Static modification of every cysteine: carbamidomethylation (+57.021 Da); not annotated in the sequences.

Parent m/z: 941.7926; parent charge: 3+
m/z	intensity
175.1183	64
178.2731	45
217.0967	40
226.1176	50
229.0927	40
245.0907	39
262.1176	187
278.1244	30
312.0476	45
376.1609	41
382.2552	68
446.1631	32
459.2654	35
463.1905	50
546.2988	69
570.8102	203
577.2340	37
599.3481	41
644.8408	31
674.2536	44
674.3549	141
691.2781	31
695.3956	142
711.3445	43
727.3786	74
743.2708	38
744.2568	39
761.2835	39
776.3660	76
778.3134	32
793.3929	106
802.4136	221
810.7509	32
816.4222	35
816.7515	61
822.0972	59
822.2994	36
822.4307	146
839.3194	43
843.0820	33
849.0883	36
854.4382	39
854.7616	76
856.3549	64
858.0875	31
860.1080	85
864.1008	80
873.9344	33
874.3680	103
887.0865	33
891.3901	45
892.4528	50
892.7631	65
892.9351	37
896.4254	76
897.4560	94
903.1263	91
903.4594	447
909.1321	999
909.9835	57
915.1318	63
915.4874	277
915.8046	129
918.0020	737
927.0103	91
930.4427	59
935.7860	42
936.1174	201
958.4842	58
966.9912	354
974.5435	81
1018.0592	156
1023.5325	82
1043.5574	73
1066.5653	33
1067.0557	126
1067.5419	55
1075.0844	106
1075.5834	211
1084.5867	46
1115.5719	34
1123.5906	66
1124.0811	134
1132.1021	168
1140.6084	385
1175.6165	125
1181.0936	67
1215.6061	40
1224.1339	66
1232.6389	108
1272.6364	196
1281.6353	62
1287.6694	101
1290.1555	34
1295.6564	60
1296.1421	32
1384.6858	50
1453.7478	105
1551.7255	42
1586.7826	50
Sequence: FNNSNNSIPRKPS(+79.97)FPQLQQSANVR, confident, 99%
Modifications: phosphorylation on S13; Elemental formula: C118H188N39O40P; Theoretical neutral mass: 2822.3613 Da; Share of listed intensity explained: 71%; Bond coverage: 18 of 23; Observed mass: 2822.356 Da
Marked peaks:
ion	m/z
y1	175.12
internal PQ	226.12
internal NN	229.09
b2-17	245.09
b2	262.12
b3	376.16
internal PRK	382.26
b4-17	446.16
y4	459.27
b4	463.19
y5	546.30
y10^2	570.81
b5	577.23
b6-17	674.25
y6	674.35
b6	691.28
y13-98^2	727.38
b7-17	761.28
y13^2	776.37
b7	778.31
b14-98^2	793.39
y7	802.41
y21^3	816.75
y22^3	854.76
b8-17	874.37
b8	891.39
y23^3	892.76
p-98^3	909.13
y8	915.49
y16-98^2	918.00
p-18^3	935.79
p-17^3	936.12
y16-17^2	958.48
y16^2	966.99
y17-98^2	974.54
y18-98^2	1018.06
y17^2	1023.53
y9	1043.56
y18^2	1067.06
y18^2 iso1	1067.54
y19-98^2	1075.08
y19-98^2 iso1	1075.58
y10-17	1123.59
y19^2	1124.08
y20-98^2	1132.10
y10	1140.61
y21-98^2	1175.62
y20^2	1181.09
y21-18^2	1215.61
y22-98^2	1232.64
b11	1272.64
y22^2	1281.64
y11	1287.67
y13-98	1453.75
y13	1551.73

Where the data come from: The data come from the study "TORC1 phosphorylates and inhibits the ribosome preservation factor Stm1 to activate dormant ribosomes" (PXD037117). Organisms in this study: Saccharomyces cerevisiae and Homo sapiens. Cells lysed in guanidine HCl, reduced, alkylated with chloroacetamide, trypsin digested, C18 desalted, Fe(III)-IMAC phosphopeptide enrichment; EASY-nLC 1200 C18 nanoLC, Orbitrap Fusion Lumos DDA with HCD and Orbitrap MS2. Recorded for this sample: extract: phosphopeptides (Fe(III)-IMAC enrichment). The mass spectrometer was Orbitrap Fusion Lumos.